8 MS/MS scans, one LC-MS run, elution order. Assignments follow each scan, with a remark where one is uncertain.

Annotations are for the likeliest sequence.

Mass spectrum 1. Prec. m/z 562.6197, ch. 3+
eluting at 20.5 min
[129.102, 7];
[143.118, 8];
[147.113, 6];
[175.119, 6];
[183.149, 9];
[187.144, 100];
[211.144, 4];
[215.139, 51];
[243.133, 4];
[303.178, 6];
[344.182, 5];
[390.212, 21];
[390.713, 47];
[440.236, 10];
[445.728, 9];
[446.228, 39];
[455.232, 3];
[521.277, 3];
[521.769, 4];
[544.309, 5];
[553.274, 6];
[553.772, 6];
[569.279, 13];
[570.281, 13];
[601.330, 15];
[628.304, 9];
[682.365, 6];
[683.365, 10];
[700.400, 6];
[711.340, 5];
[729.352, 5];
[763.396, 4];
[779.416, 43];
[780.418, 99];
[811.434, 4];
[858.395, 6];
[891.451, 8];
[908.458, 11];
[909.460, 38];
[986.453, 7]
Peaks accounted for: y1 at 147.113, y5 at 544.309, y6 at 601.330, y7 at 700.400, b6 at 628.304, b7 at 729.352, b8 at 858.395, b9 at 986.453, y1-H2O at 129.102, y7-NH3 at 683.365, y8-NH3 at 811.434, b7-H2O at 711.340
Suggested sequence: RAVDGETEQVGPQTAK (confidence 90%)

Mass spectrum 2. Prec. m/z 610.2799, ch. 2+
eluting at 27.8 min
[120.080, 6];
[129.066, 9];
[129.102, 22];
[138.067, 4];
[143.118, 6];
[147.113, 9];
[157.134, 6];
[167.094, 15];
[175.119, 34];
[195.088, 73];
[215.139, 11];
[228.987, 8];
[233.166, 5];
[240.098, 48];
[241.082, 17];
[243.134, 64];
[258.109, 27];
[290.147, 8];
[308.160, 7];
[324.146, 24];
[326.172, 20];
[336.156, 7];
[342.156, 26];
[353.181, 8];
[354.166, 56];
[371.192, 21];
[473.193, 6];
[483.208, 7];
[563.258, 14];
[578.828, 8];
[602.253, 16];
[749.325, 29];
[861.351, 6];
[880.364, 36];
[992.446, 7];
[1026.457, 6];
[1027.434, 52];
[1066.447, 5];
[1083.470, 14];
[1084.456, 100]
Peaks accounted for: y1 at 175.119, b9-H2O at 1027.434, immonium F at 120.080
Suggested sequence: M(ox)LVNFDDHGR (confidence 60%)

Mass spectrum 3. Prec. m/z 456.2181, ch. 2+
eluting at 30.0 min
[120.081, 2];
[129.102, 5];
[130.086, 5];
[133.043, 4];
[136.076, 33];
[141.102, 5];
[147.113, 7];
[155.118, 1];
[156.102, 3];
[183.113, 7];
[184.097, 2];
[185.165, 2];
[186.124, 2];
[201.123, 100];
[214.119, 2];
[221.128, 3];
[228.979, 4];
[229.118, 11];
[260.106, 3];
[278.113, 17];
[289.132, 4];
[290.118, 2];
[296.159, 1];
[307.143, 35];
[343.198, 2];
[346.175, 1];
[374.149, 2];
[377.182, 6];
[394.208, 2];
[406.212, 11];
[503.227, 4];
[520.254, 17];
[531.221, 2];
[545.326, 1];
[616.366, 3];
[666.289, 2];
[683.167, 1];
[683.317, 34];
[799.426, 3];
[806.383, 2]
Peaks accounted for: y1 at 147.113, y2 at 307.143, y3 at 406.212, y4 at 520.254, y5 at 683.317, b2 at 229.118, y1-H2O at 129.102, y1-NH3 at 130.086, y2-H2O at 289.132, y2-NH3 at 290.118, y4-NH3 at 503.227, y5-NH3 at 666.289, a2 at 201.123, int. NV-CO at 186.124, int. NV at 214.119, int. VC(cam) at 260.106, int. YN at 278.113, int. NVC(cam) at 374.149, int. YNV at 377.182, immonium C(cam) at 133.043, immonium Y at 136.076
Suggested sequence: DLYNVC(cam)K (confidence 99%)

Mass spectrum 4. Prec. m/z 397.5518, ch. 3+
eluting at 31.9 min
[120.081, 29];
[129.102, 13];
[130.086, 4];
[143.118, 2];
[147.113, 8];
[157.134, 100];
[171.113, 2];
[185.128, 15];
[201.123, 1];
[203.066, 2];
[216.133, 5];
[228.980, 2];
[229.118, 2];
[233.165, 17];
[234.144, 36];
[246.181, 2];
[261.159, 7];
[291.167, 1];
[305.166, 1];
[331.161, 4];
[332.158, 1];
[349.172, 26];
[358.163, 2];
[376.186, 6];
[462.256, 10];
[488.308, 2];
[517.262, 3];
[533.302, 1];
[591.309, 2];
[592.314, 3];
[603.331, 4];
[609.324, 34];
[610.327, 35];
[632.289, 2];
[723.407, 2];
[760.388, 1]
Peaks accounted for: y1 at 147.113, y3 at 291.167, y5 at 517.262, y6 at 632.289, y7 at 760.388, b2 at 171.113, y1-H2O at 129.102, y1-NH3 at 130.086, a2 at 143.118, immonium F at 120.081
Suggested sequence: IGLFKDPESGK (confidence 90%)

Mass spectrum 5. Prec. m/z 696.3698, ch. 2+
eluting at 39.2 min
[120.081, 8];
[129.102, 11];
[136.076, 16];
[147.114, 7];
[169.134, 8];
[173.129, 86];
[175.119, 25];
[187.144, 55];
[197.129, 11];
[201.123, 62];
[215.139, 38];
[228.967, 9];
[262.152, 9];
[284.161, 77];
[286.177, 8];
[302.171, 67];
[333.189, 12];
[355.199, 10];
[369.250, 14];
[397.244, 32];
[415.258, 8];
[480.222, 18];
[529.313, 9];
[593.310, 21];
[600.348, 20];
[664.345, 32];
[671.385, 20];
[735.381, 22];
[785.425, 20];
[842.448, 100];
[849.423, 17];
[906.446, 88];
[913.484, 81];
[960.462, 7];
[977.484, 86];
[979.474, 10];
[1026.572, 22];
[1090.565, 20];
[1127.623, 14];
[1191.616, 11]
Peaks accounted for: y1 at 175.119, y2 at 262.152, y3 at 333.189, y4 at 480.222, y5 at 593.310, y6 at 664.345, y7 at 735.381, y8 at 849.423, y9 at 906.446, y10 at 977.484, y11 at 1090.565, y12 at 1191.616, b2 at 201.123, b3 at 302.171, b4 at 415.258, y5-CH4SO at 529.313, y6-CH4SO at 600.348, y7-CH4SO at 671.385, y8-CH4SO at 785.425, y9-CH4SO at 842.448, y10-CH4SO at 913.484, y10-NH3 at 960.462, y11-CH4SO at 1026.572, y12-CH4SO at 1127.623, b3-H2O at 284.161, b4-H2O at 397.244, a2 at 173.129, int. LT-CO at 187.144, int. LT-H2O at 197.129, int. LT at 215.139, int. TLA at 286.177
Suggested sequence: SLTLAGNAAIM(ox)ASR (confidence 99%)

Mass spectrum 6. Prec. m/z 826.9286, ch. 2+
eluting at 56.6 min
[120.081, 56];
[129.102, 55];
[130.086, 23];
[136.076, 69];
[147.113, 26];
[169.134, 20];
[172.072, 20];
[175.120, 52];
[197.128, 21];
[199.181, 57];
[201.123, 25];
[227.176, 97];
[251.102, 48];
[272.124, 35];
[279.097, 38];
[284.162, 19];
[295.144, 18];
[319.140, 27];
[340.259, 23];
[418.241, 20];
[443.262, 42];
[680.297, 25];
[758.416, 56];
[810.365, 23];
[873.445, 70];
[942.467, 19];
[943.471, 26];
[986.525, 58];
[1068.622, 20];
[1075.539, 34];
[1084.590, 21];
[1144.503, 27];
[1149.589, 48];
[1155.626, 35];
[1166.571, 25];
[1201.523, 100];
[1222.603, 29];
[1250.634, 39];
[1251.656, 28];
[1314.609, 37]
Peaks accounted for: y1 at 175.120, y7 at 758.416, y8 at 873.445, y9 at 986.525, y10 at 1149.589, y11 at 1250.634, b3-H2O at 272.124, immonium Y at 136.076
Suggested sequence: TTSLTYIDGENGILR (confidence 90%)
Probably mixed in: ILLLGGGGYNYDATAR, charge 2, m/z 827.43; its peaks: b2 at 227.176, b3 at 340.259, y4 at 418.241, y11 at 1144.503, y12 at 1201.523, y13 at 1314.609

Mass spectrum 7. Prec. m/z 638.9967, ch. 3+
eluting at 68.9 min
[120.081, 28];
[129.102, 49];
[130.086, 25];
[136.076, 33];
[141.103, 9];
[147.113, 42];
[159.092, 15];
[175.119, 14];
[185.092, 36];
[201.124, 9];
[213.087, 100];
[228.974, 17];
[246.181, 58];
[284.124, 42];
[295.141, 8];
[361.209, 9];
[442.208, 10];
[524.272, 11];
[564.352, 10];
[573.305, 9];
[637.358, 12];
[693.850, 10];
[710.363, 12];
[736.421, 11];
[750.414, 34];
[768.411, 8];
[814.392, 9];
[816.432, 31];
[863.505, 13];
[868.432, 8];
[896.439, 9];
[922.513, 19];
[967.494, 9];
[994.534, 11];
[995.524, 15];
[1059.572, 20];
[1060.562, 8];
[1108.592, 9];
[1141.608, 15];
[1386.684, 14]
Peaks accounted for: y1 at 175.119, y4 at 564.352, y6 at 750.414, y7 at 863.505, y8 at 994.534, y9 at 1141.608, b14²⁺ at 814.392, b3-NH3 at 284.124, immonium F at 120.081, immonium Y at 136.076
Suggested sequence: NSVETDKFMLGEYIIR (confidence 90%)

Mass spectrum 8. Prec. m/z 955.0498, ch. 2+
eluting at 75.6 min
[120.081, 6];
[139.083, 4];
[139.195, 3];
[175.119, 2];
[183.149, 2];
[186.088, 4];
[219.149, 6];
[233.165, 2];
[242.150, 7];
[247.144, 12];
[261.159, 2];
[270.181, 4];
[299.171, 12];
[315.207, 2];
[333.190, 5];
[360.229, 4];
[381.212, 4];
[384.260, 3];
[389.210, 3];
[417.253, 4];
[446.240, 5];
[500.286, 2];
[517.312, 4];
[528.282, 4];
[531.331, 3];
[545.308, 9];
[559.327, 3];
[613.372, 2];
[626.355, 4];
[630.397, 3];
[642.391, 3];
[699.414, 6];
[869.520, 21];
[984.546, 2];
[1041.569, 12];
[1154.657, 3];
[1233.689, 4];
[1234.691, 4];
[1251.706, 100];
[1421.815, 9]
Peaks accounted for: y1 at 175.119, y3 at 333.190, y6 at 642.391, y7 at 699.414, y9 at 869.520, y10 at 984.546, y11 at 1041.569, y12 at 1154.657, y13 at 1251.706, y13²⁺ at 626.355, y15 at 1421.815, b2 at 247.144, b3 at 360.229, b5 at 545.308, y13-H2O at 1233.689, b5-NH3 at 528.282, a2 at 219.149, a5 at 517.312, int. QG at 186.088, int. FL-CO at 233.165, int. LQ at 242.150, int. FL at 261.159, int. LQG at 299.171, int. FLQG at 446.240, immonium F at 120.081, y13-H2O M+1 at 1234.691
Suggested sequence: VFLQGIPIGDGLGPLVASR (confidence 99%)

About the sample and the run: Sample conditions: organism: Metallosphaera javensis; material: whole cells; treatment: none (host monoculture). Digested with trypsin. The peptide ions were fragmented by HCD; the mass spectrometer was Orbitrap Exploris 480.